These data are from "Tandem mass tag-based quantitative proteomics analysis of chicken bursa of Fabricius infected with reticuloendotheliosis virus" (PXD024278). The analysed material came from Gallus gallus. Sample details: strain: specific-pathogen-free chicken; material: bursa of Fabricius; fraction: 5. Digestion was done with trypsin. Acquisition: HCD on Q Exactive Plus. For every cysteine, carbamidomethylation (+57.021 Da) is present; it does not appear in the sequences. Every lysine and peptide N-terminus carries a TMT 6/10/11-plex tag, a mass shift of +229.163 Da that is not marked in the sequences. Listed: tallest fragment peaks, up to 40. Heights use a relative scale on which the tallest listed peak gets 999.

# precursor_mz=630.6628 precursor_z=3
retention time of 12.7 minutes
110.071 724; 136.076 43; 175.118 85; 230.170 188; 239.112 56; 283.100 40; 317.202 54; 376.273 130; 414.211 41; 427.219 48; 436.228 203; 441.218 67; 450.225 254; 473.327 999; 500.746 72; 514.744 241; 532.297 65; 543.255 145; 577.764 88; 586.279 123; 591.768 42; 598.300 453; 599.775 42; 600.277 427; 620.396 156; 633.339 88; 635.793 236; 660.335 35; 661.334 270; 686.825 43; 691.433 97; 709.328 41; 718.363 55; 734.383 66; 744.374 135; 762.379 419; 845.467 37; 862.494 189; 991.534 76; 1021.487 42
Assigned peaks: [(376.273, "y1"), (473.327, "y2"), (620.396, "y3"), (691.433, "y4"), (862.494, "y6"), (991.534, "y7"), (317.202, "b1"), (532.297, "b3"), (661.334, "b4"), (762.379, "b5"), (450.225, "b6 2+"), (514.744, "b7 2+"), (543.255, "b8 2+"), (600.277, "b9 2+"), (635.793, "b10 2+"), (709.328, "b11 2+"), (845.467, "y6-NH3"), (744.374, "b5-H2O"), (441.218, "b6-H2O 2+"), (591.768, "b9-NH3 2+"), (633.339, "a4"), (734.383, "a5"), (239.112, "int TH"), (110.071, "H immonium"), (230.170, "intact tag")]
Match: SSQETHEGNAFPK
Reliability: 99%
Elemental formula: C76[13C]8H130N20[15N]2O27
Share of listed intensity explained: 79%
Neutral mass: 1888.967 Da